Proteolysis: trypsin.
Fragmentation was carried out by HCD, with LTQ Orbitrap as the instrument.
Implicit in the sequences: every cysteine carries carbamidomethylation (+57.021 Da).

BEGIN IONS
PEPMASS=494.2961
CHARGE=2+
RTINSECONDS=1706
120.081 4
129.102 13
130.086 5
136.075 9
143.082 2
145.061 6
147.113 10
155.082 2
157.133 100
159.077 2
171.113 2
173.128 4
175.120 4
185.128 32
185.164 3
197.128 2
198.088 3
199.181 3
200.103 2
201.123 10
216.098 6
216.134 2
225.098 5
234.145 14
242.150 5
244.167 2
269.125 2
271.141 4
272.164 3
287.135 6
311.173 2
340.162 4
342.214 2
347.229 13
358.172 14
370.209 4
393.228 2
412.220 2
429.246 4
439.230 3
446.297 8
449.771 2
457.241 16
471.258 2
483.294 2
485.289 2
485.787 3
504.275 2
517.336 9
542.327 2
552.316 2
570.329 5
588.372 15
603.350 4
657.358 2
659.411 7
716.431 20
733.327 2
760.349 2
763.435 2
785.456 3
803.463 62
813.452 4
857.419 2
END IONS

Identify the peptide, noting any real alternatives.
ALSGAAAVISK
Estimated confidence: 99%
Other contenders: nothing close

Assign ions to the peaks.
ion	m/z
y1-H2O	129.102
y1-NH3	130.086
int AA	143.082
int SG	145.061
y1	147.113
a2	157.133
int AV	171.113
int LS-CO	173.128
b2	185.128
int SGA-H2O	198.088
int GAA	200.103
int LS	201.123
int SGA	216.098
y2-H2O	216.134
y2	234.145
int AAV	242.150
a3	244.167
int GAAA	271.141
b3	272.164
int SGAA	287.135
b4-H2O	311.173
y3	347.229
y9-H2O++	393.228
y4	446.297
y10-H2O++	449.771
b6	471.258
prec-H2O++	485.289
prec-NH3++	485.787
y5	517.336
y6	588.372
y7	659.411
y8	716.431
y9-H2O	785.456
y9	803.463

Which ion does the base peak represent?
m/z 157.133 is identified as a2, representing the first 2 residues (AL), charge 1+, minus CO.